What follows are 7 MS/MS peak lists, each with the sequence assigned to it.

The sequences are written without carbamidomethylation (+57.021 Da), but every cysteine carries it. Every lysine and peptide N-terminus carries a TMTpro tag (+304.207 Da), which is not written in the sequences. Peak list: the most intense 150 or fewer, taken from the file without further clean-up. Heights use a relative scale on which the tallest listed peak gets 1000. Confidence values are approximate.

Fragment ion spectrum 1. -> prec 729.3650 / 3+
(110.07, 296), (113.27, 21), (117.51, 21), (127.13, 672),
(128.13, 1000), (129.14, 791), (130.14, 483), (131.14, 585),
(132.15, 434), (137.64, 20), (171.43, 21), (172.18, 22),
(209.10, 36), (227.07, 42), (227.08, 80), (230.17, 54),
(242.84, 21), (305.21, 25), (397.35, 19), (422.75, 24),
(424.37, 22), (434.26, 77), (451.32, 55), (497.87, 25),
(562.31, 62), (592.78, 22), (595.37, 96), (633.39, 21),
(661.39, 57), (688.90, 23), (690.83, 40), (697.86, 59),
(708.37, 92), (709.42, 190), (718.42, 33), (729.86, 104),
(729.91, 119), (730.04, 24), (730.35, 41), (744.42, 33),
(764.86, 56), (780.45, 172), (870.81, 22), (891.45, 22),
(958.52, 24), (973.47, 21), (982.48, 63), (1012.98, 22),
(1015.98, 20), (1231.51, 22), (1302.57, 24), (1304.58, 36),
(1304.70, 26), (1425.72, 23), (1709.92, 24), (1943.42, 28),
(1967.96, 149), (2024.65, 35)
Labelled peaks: 451.32 is y1, 595.37 is y3, 709.42 is y4, 780.45 is y5, 434.26 is b1, 562.31 is b2, 661.39 is b3, 744.42 is b4-CH4SO, 958.52 is b6-CH4SO, 633.39 is a3, 209.10 is int. HA, 110.07 is imm H, 305.21 is whole tag, 127.13 is reporter, 128.13 is reporter, 129.14 is reporter, 130.14 is reporter, 131.14 is reporter, 132.15 is reporter
First choice: EQVM[+15.9949]VDCSHANSGK
Confidence: secure, 99%
Formula: C77[13C]14H150N22[15N]4O31S2
Precursor mass error: -1.0 ppm
Observed mass: 2185.073 Da
Order not shown by the fragments: M4-H9, S12-G13

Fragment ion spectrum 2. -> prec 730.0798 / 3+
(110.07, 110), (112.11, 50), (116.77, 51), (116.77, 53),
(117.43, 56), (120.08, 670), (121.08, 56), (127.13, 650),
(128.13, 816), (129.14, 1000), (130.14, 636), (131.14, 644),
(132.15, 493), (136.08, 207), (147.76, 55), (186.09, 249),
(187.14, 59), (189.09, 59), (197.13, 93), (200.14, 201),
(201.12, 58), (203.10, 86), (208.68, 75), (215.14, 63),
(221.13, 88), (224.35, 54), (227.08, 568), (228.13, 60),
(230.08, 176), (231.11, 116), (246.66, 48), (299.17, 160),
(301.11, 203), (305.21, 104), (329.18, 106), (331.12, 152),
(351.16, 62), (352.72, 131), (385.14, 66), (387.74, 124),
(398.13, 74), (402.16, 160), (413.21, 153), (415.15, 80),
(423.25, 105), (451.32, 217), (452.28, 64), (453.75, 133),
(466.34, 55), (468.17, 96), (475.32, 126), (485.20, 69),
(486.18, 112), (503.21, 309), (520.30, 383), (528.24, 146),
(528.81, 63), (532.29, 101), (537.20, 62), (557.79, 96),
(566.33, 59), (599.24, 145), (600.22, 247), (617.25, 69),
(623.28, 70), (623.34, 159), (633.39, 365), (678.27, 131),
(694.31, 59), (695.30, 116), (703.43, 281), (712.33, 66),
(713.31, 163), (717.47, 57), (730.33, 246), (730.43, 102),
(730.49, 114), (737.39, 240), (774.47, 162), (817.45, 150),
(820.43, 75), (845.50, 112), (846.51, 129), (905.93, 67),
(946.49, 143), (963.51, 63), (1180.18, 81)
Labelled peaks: 817.45 is y8, 946.49 is y9, 475.32 is b2, 703.43 is b4, 774.47 is b5, 845.50 is b6, 305.21 is whole tag, 127.13 is reporter, 128.13 is reporter, 129.14 is reporter, 130.14 is reporter, 131.14 is reporter, 132.15 is reporter
First choice: AVLDAAQVAVESAQVSLGR
Confidence: probable, 90%
Formula: C88[13C]7H163N25[15N]2O31
Precursor mass error: -0.4 ppm
Observed mass: 2187.218 Da
Order not shown by the fragments: A1-V2, L3-D4, Q7-V10, S12-R19

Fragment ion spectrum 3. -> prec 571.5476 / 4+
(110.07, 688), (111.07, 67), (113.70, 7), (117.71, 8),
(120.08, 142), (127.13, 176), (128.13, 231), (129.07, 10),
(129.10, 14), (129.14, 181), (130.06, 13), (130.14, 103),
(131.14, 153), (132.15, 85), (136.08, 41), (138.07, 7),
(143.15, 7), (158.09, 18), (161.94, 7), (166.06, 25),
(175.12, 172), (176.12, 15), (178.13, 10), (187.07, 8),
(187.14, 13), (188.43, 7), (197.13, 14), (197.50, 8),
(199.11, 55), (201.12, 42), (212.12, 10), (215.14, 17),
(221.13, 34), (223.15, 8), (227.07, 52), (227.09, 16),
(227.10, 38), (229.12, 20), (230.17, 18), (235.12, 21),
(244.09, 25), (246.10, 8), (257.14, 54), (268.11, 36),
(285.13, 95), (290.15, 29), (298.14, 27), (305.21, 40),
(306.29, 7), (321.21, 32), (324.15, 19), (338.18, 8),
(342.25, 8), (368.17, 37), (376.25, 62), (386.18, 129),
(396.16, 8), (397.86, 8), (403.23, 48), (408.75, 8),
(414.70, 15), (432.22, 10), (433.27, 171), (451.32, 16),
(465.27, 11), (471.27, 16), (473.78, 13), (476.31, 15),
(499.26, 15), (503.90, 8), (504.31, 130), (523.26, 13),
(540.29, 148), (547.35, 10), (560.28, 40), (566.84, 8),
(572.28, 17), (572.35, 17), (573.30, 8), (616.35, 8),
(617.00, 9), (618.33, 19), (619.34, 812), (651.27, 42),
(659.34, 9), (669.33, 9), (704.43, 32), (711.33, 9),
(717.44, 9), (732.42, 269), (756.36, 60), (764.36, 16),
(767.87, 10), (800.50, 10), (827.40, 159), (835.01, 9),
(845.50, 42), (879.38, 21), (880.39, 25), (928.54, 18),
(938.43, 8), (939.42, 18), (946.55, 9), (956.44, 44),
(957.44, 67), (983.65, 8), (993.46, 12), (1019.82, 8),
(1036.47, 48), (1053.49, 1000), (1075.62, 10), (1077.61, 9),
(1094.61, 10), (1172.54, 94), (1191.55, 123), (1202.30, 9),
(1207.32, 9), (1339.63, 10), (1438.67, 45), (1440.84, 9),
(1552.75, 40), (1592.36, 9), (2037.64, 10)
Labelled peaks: 175.12 is y1, 290.15 is y2, 403.23 is y3, 540.29 is y4, 669.33 is y5, 756.36 is y6, 827.40 is y7, 956.44 is y8, 1053.49 is y9, 1438.67 is y12, 376.25 is b1, 433.27 is b2, 504.31 is b3, 619.34 is b4, 732.42 is b5, 845.50 is b6, 946.55 is b7, 158.09 is y1-NH3, 523.26 is y4-NH3, 938.43 is y8-H2O, 1036.47 is y9-NH3, 1172.54 is y10-H2O, 711.33 is y12-NH3++, 767.87 is y13-NH3++, 928.54 is b7-H2O, 476.31 is a3, 704.43 is a5, 129.07 is int. GA, 187.07 is int. AD, 187.14 is int. IT-CO, 197.13 is int. IT-H2O, 199.11 is int. PE-CO, 201.12 is int. DL-CO, 215.14 is int. IT, 227.10 is int. PE, 229.12 is int. DL, 235.12 is int. HP, 244.09 is int. GAD, 257.14 is int. FH-CO, 285.13 is int. FH, 298.14 is int. PEA, 368.17 is int. TFH-H2O, 386.18 is int. TFH, 499.26 is int. ITFH, 651.27 is int. PEASEH, 110.07 is imm H, 120.08 is imm F, 305.21 is whole tag, 127.13 is reporter, 128.13 is reporter, 129.14 is reporter, 130.14 is reporter, 131.14 is reporter, 132.15 is reporter, 111.07 is imm H 13C, 176.12 is y1 13C
First choice: AGADLITFHPEASEHIDR
Confidence: secure, 99%
Formula: C94[13C]7H156N26[15N]2O32
Precursor mass error: -0.1 ppm
Observed mass: 2282.161 Da
Order not shown by the fragments: F8-H9

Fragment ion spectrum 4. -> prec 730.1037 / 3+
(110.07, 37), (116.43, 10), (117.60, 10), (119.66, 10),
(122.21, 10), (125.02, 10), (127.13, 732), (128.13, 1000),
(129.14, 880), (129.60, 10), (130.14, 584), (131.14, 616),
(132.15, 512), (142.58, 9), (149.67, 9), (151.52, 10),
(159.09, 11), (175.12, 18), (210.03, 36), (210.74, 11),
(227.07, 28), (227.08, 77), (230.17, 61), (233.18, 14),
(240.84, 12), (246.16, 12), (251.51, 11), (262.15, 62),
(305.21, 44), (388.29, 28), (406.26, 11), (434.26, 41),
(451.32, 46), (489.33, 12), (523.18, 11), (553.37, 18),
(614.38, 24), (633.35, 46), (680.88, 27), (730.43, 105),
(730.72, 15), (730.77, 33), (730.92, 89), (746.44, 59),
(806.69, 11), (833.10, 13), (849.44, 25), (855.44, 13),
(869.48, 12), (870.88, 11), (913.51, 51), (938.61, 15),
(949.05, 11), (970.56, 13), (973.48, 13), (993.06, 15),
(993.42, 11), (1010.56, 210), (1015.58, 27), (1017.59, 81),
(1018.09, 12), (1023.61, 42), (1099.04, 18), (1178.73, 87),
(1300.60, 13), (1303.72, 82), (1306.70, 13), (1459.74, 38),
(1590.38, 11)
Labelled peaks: 451.32 is y1, 614.38 is y2, 913.51 is y5, 1010.56 is y6, 434.26 is b1, 633.35 is b3, 746.44 is b4, 1178.73 is b5, 406.26 is a1, 305.21 is whole tag, 127.13 is reporter, 128.13 is reporter, 129.14 is reporter, 130.14 is reporter, 131.14 is reporter, 132.15 is reporter
First choice: EQALKPPAMYK
Confidence: secure, 99%
Formula: C82[13C]21H169N17[15N]6O25S
Precursor mass error: -0.7 ppm
Observed mass: 2187.289 Da
Order not shown by the fragments: Q2-A3, P7-M9

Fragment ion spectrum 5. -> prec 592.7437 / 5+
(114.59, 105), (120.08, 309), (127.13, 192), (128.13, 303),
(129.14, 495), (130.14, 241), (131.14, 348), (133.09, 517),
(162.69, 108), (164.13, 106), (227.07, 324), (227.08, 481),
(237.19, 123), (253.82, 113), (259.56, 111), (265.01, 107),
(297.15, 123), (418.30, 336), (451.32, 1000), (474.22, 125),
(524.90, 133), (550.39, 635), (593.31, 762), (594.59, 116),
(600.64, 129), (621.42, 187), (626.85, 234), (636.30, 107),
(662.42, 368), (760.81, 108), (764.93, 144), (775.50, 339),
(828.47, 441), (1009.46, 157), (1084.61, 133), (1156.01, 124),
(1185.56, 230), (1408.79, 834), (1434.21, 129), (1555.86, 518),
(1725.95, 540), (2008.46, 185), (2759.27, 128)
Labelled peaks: 451.32 is y1, 550.39 is y2, 621.42 is y3, 418.30 is b1, 662.42 is b3, 775.50 is b4, 626.85 is b9++, 1408.79 is b11, 1555.86 is b12, 1725.95 is b14, 120.08 is imm F, 127.13 is reporter, 128.13 is reporter, 129.14 is reporter, 130.14 is reporter, 131.14 is reporter
First choice: LPFIPGHEGVGFVAAVGEGVTAVK
Confidence: probable, 90%
Formula: C126[13C]14H221N29[15N]4O36
Precursor mass error: -0.2 ppm
Observed mass: 2958.682 Da
Order not shown by the fragments: P2-F3, P5-G9, V10-G11, V13-A14, A15-T21

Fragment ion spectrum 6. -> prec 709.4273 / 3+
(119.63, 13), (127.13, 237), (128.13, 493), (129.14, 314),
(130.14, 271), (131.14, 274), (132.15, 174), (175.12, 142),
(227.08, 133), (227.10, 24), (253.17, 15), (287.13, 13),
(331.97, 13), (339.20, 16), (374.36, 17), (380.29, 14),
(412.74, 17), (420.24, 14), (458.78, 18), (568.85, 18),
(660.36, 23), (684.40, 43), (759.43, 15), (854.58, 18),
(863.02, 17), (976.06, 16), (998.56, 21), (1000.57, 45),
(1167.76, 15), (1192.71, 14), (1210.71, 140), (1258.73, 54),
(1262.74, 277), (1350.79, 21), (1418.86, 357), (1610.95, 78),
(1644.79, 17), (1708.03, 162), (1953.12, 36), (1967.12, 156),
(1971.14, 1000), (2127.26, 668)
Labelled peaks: 175.12 is y1, 660.36 is y6, 759.43 is y7, 1000.57 is y9, 1210.71 is y11, 420.24 is b1, 458.78 is b5++, 1610.95 is b12, 287.13 is y2-NH3, 127.13 is reporter, 128.13 is reporter, 129.14 is reporter, 130.14 is reporter, 131.14 is reporter, 132.15 is reporter
First choice: DNLLRPLQIVSGIVER
Confidence: probable, 90%
Formula: C88[13C]7H165N25[15N]2O27
Precursor mass error: +2.7 ppm
Observed mass: 2125.260 Da
Order not shown by the fragments: N2-R5, P6-L7, Q8-I9, S11-G12, I13-E15

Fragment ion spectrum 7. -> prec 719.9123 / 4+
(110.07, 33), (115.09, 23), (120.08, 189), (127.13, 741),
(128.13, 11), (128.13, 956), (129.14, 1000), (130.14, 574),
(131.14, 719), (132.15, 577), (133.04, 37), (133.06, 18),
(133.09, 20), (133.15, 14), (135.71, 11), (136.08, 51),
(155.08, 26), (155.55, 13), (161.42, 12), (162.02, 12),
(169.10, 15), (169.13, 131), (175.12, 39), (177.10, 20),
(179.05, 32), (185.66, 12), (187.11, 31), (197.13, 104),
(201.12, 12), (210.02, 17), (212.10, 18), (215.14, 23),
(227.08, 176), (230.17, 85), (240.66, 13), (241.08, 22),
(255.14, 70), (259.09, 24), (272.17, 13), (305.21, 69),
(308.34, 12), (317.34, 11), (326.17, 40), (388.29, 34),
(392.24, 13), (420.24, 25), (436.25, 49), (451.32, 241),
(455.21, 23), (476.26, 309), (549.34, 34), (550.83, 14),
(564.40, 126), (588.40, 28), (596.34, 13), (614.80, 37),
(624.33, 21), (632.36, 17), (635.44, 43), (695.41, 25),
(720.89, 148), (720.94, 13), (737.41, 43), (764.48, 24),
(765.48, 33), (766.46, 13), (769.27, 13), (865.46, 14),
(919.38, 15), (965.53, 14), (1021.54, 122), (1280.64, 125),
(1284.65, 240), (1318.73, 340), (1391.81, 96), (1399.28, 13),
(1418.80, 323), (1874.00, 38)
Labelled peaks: 451.32 is y1, 564.40 is y2, 635.44 is y3, 764.48 is y4, 632.36 is y8++, 436.25 is b1, 1318.73 is b6, 326.17 is int. PVE, 455.21 is int. PVEE, 136.08 is imm Y, 305.21 is whole tag, 127.13 is reporter, 128.13 is reporter, 128.13 is reporter, 129.14 is reporter, 130.14 is reporter, 131.14 is reporter, 132.15 is reporter, 133.15 is reporter
First choice: MKETYGVPVEEIQEAIK
Confidence: probable, 90%
Formula: C111[13C]21H217N23[15N]6O38S
Precursor mass error: +0.5 ppm
Observed mass: 2875.620 Da
Order not shown by the fragments: K2-G6, V7-V9, E10-Q13

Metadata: The peptides result from digestion with trypsin. The measurements were made on Orbitrap Exploris 480. Fragment m/z values are singly charged equivalents where a charge could be assigned, and as recorded otherwise.